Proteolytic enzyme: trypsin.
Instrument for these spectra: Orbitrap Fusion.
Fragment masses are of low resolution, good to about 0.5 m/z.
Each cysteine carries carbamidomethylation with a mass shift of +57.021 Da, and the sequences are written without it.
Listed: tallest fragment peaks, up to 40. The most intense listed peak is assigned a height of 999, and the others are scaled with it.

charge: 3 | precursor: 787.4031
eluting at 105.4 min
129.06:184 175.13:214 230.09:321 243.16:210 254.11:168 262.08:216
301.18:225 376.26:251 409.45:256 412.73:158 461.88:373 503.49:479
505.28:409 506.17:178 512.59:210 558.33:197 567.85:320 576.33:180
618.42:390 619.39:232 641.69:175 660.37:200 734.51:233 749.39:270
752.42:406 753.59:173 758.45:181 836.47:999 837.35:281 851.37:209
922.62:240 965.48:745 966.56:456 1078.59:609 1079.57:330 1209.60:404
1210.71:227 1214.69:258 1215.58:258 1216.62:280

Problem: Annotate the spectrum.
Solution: y1 at 175.13; y2 at 262.08; y3 at 376.26; y4 at 505.28; y5 at 618.42; y6 at 749.39; y7 at 836.47; y8 at 965.48; y9 at 1078.59; y10 at 1209.60; b7 at 752.42; b9 at 922.62; b9++ at 461.88; b10++ at 512.59; b11++ at 576.33; y11-H2O++ at 660.37; b7-H2O at 734.51; b10-H2O++ at 503.49; y4 iso1 at 506.17; b7 iso1 at 753.59; y7 iso1 at 837.35; y8 iso1 at 966.56; y9 iso1 at 1079.57; y10 iso1 at 1210.71

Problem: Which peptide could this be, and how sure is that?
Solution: ENAKPVIVATQMLESMIENSR [99%]

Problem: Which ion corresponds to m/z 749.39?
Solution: m/z: 749.39 | Ion: y6 | Description: the last 6 residues (MIENSR), charge 1+